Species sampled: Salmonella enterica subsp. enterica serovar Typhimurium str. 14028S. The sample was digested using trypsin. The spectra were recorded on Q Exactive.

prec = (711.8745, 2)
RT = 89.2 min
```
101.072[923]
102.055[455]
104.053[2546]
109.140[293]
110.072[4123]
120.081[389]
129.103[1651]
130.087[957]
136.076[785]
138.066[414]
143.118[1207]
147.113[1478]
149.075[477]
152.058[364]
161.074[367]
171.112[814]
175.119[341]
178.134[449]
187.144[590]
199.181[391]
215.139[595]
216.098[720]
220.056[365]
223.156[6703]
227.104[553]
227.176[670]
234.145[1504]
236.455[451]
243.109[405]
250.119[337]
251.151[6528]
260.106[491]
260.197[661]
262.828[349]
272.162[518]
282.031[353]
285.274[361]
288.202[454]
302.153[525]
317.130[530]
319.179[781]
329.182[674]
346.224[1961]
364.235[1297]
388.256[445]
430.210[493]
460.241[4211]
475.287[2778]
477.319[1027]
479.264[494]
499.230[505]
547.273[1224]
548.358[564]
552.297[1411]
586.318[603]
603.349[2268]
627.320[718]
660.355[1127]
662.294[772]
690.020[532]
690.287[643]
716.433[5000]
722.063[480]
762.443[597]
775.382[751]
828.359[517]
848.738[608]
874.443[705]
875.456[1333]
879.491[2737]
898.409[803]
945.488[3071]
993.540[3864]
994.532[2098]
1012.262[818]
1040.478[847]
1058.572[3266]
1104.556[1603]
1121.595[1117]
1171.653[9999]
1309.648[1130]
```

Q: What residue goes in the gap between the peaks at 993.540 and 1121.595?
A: A gap of 128.055 fits glutamine (Q), residue mass 128.059.

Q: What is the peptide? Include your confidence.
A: LGMQNYLQSQIK
Match probability: 99%

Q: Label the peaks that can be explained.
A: y1 +K at 147.113 | y2 +I at 260.197 | y3 +Q at 388.256 | y4 +S at 475.287 | y5 +Q at 603.349 | y6 +L at 716.433 | y7 +Y at 879.491 | y8 +N at 993.540 | y9 +Q at 1121.595 | y11 +GM at 1309.648 | b2 +LG at 171.112 | b3 +M at 302.153 | b4 +Q at 430.210 | y1-H2O at 129.103 | y1-NH3 at 130.087 | y5-NH3 at 586.318 | y9-NH3 at 1104.556 | y9-H2O(2+) at 552.297 | b6-NH3 at 690.287 | a2 at 143.118 | internal GMQ at 317.130 | internal LQS at 329.182 | imm. Q at 101.072 | imm. M at 104.053 | imm. Y at 136.076
Probable co-eluting peptide: HILIAVDLSPESK, 2+, precursor 711.40. Ions: y2 at 234.145 | b2 at 251.151 | b3 at 364.235 | y4 at 460.241 | b4 at 477.319 | y5 at 547.273 | b5 at 548.358 | y6 at 660.355 | y7 at 775.382 | y9 at 945.488 | y10 at 1058.572 | y11 at 1171.653